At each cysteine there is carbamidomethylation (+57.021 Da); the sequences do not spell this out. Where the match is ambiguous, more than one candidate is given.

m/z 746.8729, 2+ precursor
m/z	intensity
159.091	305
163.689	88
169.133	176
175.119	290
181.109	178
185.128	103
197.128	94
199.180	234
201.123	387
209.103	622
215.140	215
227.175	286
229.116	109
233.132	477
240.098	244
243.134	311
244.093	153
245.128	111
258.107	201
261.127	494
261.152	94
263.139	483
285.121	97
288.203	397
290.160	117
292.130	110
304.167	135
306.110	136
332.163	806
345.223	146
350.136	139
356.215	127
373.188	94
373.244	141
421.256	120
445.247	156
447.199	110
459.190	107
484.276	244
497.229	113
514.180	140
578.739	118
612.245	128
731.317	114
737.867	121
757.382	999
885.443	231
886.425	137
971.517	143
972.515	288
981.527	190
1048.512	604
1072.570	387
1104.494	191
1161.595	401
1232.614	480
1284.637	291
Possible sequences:
1) M(ox)IALYQPEAGDLR, probability 0.90
Calculated mass: 1491.7392 Da
Backbone bonds with an ion: 7 of 12
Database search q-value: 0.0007
Protein: Phosphate-specific transport system accessory protein PhoU homolog (phoU, O67053)
Taxon: Aquifex aeolicus
Precursor neutral mass: 1491.731 Da
Fragment ions: 757.382 is y7, 332.163 is b3, 1048.512 is y9, 261.127 is b2, 1232.614 is y11, 233.132 is a2, 1161.595 is y10, 288.203 is y2, 201.123 is int DL-CO, 175.119 is y1, 240.098 is int EAG-H2O, 885.443 is y8, 258.107 is int EAG, 445.247 is b4, 244.093 is int AGD, 304.167 is a3, 737.867 is parent-H2O++, 292.130 is int YQ, 229.116 is int DL, 185.128 is int IA, 197.128 is b2-CH4SO

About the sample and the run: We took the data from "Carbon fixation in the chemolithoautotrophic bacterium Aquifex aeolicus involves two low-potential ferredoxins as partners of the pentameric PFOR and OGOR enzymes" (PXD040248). Sample from Aquifex aeolicus. Sample conditions: strain: VF5; material: cells; medium: SME mineral medium with thiosulfate under H2/CO2; time: late exponential phase; extract: total protein extract (5% SDS), S-Trap digestion. The enzyme used for digestion was trypsin. Fragment spectra were generated by HCD and measured on Q Exactive.